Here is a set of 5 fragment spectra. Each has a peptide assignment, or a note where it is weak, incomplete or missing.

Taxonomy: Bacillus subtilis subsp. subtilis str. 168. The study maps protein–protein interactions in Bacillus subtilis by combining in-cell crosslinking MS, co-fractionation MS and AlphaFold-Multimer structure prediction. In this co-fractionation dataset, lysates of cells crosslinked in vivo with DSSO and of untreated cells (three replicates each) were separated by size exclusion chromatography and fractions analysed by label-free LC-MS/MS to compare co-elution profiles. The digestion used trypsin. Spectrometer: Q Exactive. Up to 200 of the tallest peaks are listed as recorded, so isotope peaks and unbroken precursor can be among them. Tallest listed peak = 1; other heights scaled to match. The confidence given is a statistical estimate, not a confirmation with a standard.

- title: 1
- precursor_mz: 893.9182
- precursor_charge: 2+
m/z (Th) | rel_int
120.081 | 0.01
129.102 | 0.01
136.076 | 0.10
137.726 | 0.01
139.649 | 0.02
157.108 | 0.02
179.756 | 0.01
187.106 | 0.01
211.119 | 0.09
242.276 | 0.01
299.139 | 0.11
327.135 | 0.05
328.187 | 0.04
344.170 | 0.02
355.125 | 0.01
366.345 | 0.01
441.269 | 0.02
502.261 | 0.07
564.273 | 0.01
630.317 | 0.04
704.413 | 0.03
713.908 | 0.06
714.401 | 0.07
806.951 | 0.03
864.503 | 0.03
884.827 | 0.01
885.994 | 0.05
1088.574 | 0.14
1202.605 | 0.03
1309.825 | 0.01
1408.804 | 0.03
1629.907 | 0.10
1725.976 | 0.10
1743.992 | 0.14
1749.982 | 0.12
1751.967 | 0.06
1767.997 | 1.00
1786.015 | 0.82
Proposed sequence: YYEENPTFIQPE[Methyl]SR
Probability correct: 0.35
Other candidates: anything else (prob. 0.65)
Fragment annotation: 120.081 is immonium F, 136.076 is immonium Y, 157.108 is y1-H2O, 299.139 is a2, 327.135 is b2, 502.261 is y4, 630.317 is y5, 1088.574 is y9, 1202.605 is y10

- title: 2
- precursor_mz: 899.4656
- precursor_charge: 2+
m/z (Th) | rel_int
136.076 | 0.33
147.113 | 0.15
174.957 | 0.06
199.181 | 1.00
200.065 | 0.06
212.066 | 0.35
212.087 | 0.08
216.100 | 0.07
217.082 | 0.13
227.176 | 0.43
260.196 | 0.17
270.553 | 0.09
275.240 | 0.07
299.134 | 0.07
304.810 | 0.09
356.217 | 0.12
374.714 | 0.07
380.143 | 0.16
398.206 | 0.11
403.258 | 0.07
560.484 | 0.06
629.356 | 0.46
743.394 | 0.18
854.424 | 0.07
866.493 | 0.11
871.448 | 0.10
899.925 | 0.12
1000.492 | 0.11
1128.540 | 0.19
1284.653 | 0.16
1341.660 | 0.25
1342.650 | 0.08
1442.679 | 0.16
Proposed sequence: LIETGGVQEQNPEE[Methyl]LK
Probability correct: 0.70
Other candidates: LIETGGVQEQNPE[Methyl]ELK (prob. 0.20)
Fragment annotation under the best match: 147.113 is y1, 199.181 is a2, 216.100 is int TGG, 227.176 is b2, 260.196 is y2, 356.217 is b3, 403.258 is y3, 629.356 is y5, 743.394 is y6, 854.424 is y7-NH3, 871.448 is y7, 1000.492 is y8, 1128.540 is y9, 1284.653 is y11, 1341.660 is y12

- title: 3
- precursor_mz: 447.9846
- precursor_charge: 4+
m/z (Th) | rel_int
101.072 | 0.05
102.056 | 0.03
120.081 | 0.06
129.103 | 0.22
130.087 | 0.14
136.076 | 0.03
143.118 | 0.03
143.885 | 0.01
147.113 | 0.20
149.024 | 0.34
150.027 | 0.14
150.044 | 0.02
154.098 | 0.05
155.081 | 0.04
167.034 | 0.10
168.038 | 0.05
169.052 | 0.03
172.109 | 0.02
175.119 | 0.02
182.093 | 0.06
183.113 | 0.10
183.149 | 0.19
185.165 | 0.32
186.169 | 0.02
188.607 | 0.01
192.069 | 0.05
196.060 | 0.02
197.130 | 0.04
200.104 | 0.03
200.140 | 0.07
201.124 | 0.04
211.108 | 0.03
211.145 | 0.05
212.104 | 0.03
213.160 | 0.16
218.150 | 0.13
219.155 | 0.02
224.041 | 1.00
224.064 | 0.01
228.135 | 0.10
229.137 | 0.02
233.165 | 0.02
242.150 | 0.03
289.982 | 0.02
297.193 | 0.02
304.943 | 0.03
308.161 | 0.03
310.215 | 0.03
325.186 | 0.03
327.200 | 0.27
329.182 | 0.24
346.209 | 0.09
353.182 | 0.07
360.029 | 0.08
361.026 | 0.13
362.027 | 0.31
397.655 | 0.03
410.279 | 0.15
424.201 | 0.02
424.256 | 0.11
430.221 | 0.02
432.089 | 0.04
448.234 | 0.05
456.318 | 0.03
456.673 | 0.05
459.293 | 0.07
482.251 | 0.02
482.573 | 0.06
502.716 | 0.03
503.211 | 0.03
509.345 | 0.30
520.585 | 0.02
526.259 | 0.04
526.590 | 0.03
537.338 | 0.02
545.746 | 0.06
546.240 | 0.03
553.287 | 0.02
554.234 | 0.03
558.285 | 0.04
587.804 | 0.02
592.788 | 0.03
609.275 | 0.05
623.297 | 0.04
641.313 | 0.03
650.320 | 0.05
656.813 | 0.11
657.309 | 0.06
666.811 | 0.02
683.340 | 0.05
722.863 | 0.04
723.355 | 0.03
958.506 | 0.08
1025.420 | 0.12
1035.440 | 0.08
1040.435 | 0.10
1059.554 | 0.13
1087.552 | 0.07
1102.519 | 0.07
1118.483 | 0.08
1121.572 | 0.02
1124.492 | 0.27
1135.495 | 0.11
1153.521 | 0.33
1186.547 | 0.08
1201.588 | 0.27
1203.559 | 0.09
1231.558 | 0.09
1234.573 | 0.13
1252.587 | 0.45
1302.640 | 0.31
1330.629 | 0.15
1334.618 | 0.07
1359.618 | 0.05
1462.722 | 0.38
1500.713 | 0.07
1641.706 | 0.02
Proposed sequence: VLNPIVIGNENEIQAK and a calcium ion in place of two protons (+37.947 Da), position not fixed by the fragments
Probability correct: 0.90
Fragment annotation: 101.072 is immonium Q, 102.056 is immonium E, 129.103 is y1-H2O, 130.087 is y1-NH3, 147.113 is y1, 185.165 is a2, 186.169 is a2 iso1, 200.140 is y2-H2O, 201.124 is y2-NH3, 213.160 is b2, 218.150 is y2, 219.155 is y2 iso1, 310.215 is int PIV, 325.186 is int LNP, 327.200 is b3, 329.182 is y3-NH3, 346.209 is y3, 424.256 is b4, 459.293 is y4, 509.345 is a5, 537.338 is b5, 683.340 is y12(2+), 722.863 is y13-H2O(2+), 723.355 is y13-NH3(2+), 1040.435 is y9, 1059.554 is a10, 1087.552 is b10, 1153.521 is y10, 1201.588 is b11, 1234.573 is y11-H2O, 1252.587 is y11, 1302.640 is a12, 1330.629 is b12, 1462.722 is y13

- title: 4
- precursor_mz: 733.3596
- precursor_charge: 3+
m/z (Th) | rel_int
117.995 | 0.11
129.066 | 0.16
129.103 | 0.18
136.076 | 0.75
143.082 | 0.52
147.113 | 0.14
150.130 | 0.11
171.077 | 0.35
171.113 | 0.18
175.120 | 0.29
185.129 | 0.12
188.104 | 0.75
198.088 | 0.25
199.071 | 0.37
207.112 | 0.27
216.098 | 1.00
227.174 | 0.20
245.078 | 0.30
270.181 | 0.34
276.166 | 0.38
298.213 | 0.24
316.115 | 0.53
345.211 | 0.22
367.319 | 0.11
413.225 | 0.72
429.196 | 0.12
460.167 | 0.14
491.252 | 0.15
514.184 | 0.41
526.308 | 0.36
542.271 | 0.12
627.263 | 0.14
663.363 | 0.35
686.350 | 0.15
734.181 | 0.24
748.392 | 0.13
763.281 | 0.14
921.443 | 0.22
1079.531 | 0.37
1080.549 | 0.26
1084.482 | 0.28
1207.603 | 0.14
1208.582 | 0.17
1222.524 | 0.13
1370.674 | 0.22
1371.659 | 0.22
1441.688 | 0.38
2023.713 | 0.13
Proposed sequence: NTDEALLAYQN[Ammonia-loss]GYVHLHTR
Probability correct: 0.70
Other candidates: anything else (prob. 0.30)
Fragment annotation: 136.076 is immonium Y, 175.120 is y1, 185.129 is int AL, 188.104 is a2, 198.088 is b2-H2O, 199.071 is b2-NH3, 207.112 is y3(2+), 216.098 is b2, 227.174 is int LL, 245.078 is int DE, 276.166 is y2, 298.213 is int ALL, 316.115 is int DEA, 413.225 is y3, 429.196 is int DEAL, 460.167 is b4, 514.184 is b5-NH3, 526.308 is y4, 627.263 is b6-NH3, 663.363 is y5, 1079.531 is y9, 1207.603 is y10, 1370.674 is y11, 1441.688 is y12

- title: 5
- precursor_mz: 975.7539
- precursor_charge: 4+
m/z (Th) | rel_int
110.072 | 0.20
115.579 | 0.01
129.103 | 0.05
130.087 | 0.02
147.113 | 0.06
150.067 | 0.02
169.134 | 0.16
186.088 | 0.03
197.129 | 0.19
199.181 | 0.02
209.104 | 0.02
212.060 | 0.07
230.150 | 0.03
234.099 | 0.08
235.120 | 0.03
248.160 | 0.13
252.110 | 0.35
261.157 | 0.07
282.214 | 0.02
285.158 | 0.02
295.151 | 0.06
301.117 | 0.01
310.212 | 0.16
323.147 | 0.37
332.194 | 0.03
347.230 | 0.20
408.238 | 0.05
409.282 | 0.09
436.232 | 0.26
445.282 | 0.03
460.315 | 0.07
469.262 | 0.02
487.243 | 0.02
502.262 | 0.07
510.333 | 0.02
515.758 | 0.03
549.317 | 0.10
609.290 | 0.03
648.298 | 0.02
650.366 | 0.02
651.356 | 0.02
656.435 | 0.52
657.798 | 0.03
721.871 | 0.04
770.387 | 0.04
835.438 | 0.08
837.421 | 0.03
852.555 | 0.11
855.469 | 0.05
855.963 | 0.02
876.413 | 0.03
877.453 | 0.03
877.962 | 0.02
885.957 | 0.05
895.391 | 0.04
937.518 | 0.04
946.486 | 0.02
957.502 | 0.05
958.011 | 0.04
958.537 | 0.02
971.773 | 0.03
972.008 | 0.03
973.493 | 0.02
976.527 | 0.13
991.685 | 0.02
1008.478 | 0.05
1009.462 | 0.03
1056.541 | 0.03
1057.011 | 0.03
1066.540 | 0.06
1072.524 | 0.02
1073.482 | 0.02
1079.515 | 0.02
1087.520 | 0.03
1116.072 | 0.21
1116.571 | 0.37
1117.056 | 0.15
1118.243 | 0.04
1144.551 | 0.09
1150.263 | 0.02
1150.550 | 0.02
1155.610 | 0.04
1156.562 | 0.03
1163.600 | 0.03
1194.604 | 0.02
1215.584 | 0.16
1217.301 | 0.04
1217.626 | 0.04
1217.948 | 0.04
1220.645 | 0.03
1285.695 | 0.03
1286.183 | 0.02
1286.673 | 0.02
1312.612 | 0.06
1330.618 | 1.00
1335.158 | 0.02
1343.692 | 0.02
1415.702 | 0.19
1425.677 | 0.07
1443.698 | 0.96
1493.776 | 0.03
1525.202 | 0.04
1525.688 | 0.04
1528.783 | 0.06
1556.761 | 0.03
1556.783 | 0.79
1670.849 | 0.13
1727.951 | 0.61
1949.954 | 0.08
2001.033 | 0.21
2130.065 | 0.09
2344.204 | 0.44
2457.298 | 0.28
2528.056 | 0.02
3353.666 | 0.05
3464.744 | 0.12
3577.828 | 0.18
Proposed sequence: GGHAIITADHGNADILITESGEPHTAH[Oxidation]TTNPVPVIVTK
Probability correct: 0.25
Other candidates: GGHAIITADHGNADILITESGEPH[Oxidation]TAHTTNPVPVIVTK (prob. 0.25); GGHAIITADHGNADILITESGEP[Oxidation]HTAHTTNPVPVIVTK (prob. 0.20); anything else (prob. 0.30)
Fragment annotation under the best match: 110.072 is immonium H, 115.579 is y2-H2O(2+), 129.103 is y1-H2O, 130.087 is y1-NH3, 147.113 is y1, 169.134 is int PV-CO, 186.088 is int NA, 197.129 is int PV, 209.104 is int HA, 230.150 is y2-H2O, 234.099 is b3-H2O, 235.120 is int PH, 248.160 is y2, 252.110 is b3, 295.151 is a4, 301.117 is int NAD, 310.212 is int PVI, 323.147 is b4, 347.230 is y3, 408.238 is a5, 409.282 is int VPVI, 436.232 is b5, 460.315 is y4, 487.243 is b10(2+), 510.333 is int PVIVT, 515.758 is b11(2+), 549.317 is b6, 650.366 is b7, 656.435 is y6, 770.387 is b16-NH3(2+), 835.438 is b17(2+), 852.555 is y8, 855.469 is y16-H2O(2+), 877.453 is b18-NH3(2+), 877.962 is b18-NH3(2+) iso1, 885.957 is b18(2+), 957.502 is y18(2+), 958.011 is y18(2+) iso1, 973.493 is b10, 1056.541 is y20-H2O(2+), 1116.072 is y21(2+), 1116.571 is y21(2+) iso1, 1144.551 is b12, 1155.610 is y33(3+), 1163.600 is y22-H2O(2+), 1215.584 is b13, 1220.645 is y23-NH3(2+), 1285.695 is y24(2+), 1312.612 is b14-H2O, 1330.618 is b14, 1415.702 is a15, 1425.677 is b15-H2O, 1443.698 is b15, 1528.783 is a16, 1556.783 is b16, 1727.951 is y16, 2001.033 is y19, 2130.065 is y20, 2344.204 is y22, 2457.298 is y23, 3464.744 is y33, 3577.828 is y34